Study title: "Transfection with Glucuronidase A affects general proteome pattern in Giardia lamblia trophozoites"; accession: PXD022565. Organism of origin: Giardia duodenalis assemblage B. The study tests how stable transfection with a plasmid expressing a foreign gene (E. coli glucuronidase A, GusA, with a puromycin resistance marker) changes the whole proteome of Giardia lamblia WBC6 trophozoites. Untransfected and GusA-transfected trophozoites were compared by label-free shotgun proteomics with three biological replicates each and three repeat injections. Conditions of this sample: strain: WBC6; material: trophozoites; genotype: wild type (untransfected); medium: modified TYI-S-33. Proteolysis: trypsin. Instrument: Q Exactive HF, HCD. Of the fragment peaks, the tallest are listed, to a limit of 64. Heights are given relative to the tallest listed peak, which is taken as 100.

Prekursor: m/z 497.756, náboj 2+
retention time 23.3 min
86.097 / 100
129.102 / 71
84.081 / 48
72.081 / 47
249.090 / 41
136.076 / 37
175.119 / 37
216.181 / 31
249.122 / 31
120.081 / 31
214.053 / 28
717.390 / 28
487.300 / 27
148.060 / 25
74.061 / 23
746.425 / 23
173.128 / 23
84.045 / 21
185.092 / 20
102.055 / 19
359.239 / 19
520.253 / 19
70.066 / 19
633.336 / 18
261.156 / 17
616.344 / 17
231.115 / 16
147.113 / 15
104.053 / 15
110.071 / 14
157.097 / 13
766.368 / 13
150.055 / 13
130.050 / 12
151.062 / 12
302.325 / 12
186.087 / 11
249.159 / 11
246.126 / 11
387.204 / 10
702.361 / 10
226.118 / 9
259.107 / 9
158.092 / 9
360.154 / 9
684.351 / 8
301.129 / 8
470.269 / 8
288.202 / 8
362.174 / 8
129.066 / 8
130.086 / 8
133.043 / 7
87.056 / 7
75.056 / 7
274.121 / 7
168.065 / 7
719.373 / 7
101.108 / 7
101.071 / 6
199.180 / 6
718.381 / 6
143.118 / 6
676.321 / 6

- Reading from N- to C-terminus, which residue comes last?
  Lysine, i.e. K.

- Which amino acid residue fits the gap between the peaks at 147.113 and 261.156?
  The difference is 114.043, which corresponds to asparagine (N), residue mass 114.043.

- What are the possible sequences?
  TM[Oxidation]IIC[Carbamidomethyl]VNK
Est. probability: 99%

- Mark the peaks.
  86.097	imm L/I
129.102	y1-H2O
84.081	imm K-NH3
72.081	imm V
249.090	b2
74.061	a1
746.425	y6
185.092	b2-CH4SO
520.253	y4
633.336	y5
261.156	y2
147.113	y1
104.053	imm M
387.204	int IIC[Carbamidomethyl]
362.174	b3
130.086	y1-NH3
133.043	imm C(cam)
87.056	imm N
101.108	imm K